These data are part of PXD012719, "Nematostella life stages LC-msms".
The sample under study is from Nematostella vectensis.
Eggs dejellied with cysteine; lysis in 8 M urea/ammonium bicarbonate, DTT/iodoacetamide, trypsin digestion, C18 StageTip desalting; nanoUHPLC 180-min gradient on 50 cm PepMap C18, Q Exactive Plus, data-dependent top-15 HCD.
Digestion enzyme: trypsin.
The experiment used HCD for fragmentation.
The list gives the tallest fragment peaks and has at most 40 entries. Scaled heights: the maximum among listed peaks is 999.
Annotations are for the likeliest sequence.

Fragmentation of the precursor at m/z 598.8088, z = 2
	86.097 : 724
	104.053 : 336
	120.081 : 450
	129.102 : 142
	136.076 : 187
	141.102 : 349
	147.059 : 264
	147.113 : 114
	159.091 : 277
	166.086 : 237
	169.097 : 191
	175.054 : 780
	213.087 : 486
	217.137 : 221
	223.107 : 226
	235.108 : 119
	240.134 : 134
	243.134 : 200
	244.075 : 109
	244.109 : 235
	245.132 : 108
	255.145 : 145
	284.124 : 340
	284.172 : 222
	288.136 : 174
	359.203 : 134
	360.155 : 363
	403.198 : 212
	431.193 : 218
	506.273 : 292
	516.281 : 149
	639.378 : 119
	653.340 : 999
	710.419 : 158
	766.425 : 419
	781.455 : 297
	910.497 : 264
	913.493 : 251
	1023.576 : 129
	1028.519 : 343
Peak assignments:
- y5, 653.34
- imm. L/I, 86.10
- internal PD, 213.09
- imm. F, 120.08
- y6, 766.43
- internal PDF, 360.16
- a2, 141.10
- y8, 1028.52
- b3, 284.12
- y4, 506.27
- y7, 913.49
- b4, 431.19
- a4, 403.20
- b2, 169.10
- y2-NH3, 255.15
- y3, 359.20
- internal FS, 235.11
Shortlist:
  APDFIFFSPR, 99%
Molecular formula: C59H81N13O14 | Calculated monoisotopic mass: 1195.6026 Da | Precursor mass error: +0.4 ppm | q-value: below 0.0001 | From protein: FERM domain-containing protein (NEMVEDRAFT_v1g247943, A7SXF9) | Residues: 266-275 | Organism: Nematostella vectensis | Measured neutral mass: 1195.603 Da | Order not shown by the fragments: A1-P2, S8-R10